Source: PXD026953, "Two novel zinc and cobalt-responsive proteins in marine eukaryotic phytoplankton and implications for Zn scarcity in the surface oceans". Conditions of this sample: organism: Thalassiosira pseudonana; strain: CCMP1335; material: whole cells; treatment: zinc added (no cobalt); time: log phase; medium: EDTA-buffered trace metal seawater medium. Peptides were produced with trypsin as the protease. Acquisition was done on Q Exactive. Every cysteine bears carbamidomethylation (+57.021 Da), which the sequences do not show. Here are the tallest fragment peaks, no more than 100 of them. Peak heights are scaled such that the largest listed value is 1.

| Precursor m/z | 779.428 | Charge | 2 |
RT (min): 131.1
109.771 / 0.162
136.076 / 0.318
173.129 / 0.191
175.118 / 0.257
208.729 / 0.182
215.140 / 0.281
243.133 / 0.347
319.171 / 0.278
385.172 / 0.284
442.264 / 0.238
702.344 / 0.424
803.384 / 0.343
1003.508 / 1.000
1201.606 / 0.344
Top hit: LSQLLSLTPAETER
Estimated confidence: 90%
Modified residues: none
Share of listed intensity explained: 59%
Cleavages seen: 5 of 13
Protein match: 26S proteasome regulatory subunit rpn5 (RPN5, B5YLI9)
Precursor neutral mass: 1556.841 Da
Stretches of unproven order: L1-L4, S6-L7, P9-E13
Ions assigned: a2 = 173.13, y1 = 175.12, internal LT = 215.14, b4 = 442.26, y6 = 702.34, y7 = 803.38, y9 = 1003.51